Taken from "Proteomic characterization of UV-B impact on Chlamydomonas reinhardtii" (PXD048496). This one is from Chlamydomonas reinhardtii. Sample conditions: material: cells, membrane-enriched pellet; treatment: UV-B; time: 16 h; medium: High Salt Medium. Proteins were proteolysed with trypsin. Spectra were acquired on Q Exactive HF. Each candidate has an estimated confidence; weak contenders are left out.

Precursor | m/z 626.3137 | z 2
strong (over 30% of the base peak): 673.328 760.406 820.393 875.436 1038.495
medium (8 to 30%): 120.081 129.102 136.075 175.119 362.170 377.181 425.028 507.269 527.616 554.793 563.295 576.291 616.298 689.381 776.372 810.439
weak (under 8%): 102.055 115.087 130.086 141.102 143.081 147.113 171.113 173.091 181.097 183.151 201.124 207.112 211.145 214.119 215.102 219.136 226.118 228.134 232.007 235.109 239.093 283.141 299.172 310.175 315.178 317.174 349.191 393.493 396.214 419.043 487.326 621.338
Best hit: AAAYDALGALC[Carbamidomethyl]R
Reliability: 0.99
Mods: carbamidomethylation on C11
Elemental formula: C53H86N16O17S
Precursor mass error: +4.1 ppm
Share of listed intensity explained: 48%
Source protein: Uncharacterized protein (CHLRE_26g756597v5, A0A2K3CN14)
Location: 308-319
Organism: Chlamydomonas reinhardtii
Order not shown by the fragments: G8-C11
Matched peaks:
- y9, 1038.495
- y8, 875.436
- y7, 760.406
- y5, 576.291
- b4, 377.181
- y6, 689.381
- y1, 175.119
- Imm-Y, 136.075
- b2, 143.081
- internal LG, 171.113
- b3, 214.119
- internal AY, 235.109
- a2, 115.087
- internal AY-CO, 207.112